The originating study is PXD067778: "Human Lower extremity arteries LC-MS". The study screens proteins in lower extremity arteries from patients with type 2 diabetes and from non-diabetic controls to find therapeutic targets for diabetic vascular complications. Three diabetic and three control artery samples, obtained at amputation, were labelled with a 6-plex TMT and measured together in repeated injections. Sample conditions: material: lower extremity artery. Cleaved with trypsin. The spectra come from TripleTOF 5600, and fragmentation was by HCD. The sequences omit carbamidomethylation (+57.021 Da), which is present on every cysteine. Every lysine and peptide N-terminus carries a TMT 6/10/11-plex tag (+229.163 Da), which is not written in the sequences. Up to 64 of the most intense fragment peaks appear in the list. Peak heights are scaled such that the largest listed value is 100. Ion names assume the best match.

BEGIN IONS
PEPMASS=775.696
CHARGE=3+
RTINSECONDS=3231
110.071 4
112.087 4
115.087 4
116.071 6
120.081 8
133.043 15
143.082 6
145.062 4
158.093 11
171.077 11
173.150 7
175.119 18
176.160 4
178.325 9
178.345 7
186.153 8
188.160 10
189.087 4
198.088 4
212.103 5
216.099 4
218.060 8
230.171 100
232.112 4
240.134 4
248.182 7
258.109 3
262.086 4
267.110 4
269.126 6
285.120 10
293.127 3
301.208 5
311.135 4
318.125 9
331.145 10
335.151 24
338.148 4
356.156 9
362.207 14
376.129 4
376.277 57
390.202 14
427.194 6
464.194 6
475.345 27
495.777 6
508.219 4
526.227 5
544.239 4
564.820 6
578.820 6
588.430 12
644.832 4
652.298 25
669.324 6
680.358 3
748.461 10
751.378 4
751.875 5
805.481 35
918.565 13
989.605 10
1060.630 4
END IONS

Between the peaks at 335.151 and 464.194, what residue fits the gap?
The spacing of 129.043 matches glutamate (E), whose residue mass is 129.043.

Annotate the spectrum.
112.09: imm R-NH3, 120.08: imm F, 133.04: imm C(cam), 158.09: y1-NH3+, 175.12: y1+, 230.17: cleaved tag, 318.13: y2-NH3+, 335.15: y2+, 362.21: a1+, 376.13: internal NTC, 390.20: b1+, 464.19: y3+, 578.82: b5++, 652.30: b3+, 751.38: b8++, 751.88: b8++ iso1

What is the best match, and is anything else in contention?
CFDKFCANTCVECR (confidence 99%)

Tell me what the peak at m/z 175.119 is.
m/z 175.119 is assigned as y1+, that is, the last residue (R), charge 1+.

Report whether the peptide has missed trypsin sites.
The sequence shows 1: after K4.

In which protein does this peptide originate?
Four and a half LIM domains protein 1 (FHL1, Q13642), residues 31 to 44.

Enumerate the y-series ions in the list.
y1, y2 and y3.